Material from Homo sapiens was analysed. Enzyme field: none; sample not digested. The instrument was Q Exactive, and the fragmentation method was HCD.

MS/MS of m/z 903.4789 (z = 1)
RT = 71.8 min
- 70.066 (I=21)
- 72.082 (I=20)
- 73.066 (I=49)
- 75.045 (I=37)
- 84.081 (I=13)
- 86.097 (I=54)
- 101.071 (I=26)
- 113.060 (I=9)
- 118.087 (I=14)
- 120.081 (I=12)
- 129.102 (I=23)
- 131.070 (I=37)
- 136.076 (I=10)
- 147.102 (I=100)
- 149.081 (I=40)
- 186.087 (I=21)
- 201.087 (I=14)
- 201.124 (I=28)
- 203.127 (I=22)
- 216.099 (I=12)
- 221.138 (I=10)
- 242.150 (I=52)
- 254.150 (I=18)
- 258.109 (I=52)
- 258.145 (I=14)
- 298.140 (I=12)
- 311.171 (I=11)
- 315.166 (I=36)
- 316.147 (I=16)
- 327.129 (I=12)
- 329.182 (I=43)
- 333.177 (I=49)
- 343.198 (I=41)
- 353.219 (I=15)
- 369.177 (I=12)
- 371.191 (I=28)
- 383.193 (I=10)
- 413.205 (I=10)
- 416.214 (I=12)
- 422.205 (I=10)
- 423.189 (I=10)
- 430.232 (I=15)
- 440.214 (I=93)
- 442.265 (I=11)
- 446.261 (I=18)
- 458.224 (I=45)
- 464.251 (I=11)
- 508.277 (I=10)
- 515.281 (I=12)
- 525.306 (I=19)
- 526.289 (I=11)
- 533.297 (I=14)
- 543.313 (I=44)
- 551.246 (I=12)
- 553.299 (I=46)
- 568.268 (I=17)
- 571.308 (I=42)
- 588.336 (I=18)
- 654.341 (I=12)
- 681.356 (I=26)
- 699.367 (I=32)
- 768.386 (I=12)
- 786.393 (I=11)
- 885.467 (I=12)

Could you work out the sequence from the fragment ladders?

The precursor at m/z 903.4789, charge 1+, has a neutral mass of 902.472 Da.

y ladder (C-terminus first), start = water + proton (19.018):
y1 118.087: +99.069 = V
y3 333.177: +215.090 = a gap, perhaps N + T, or Q + S
y4 446.261: +113.084 = L/I
y5 533.297: +87.036 = S
Remainder from the last y ion to MH+: 370.18 = a gap, left open

Here is the b series, read from the N-terminus and starting from a proton (1.007):
b2 201.087: +200.080 = a gap, perhaps A + E, or C + P
b3 258.109: +57.022 = G
b4 371.191: +113.082 = L/I
b5 458.224: +87.033 = S
b6 571.308: +113.084 = L/I
b7 699.367: +128.059 = Q
b8 786.393: +87.026 = S
Mass difference, last b ion to MH+ minus H2O: 99.08 = V

So far the sequence reads (200.080 Da)GLSLQSV, with masses in place of the unread parts. L is written for L/I.

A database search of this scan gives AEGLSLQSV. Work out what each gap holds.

Gap 200.080 -> AE (200.080)
Total: 902.471 Da calculated, 902.472 Da from the precursor.

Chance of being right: 0.99
Assigned peaks:
immonium V	72.082
immonium L/I	86.097
immonium Q	101.071
y1	118.087
b2	201.087
b3	258.109
int GLS	258.145
int SLQ-18	311.171
y3-18	315.166
int SLQ	329.182
y3	333.177
a4	343.198
b4	371.191
int SLQS	416.214
a5	430.232
b5-18	440.214
int LSLQ	442.265
y4	446.261
b5	458.224
y5-18	515.281
y5	533.297
a6	543.313
b6-18	553.299
b6	571.308
b7-18	681.356
b7	699.367
b8-18	768.386
b8	786.393
precursor-18	885.467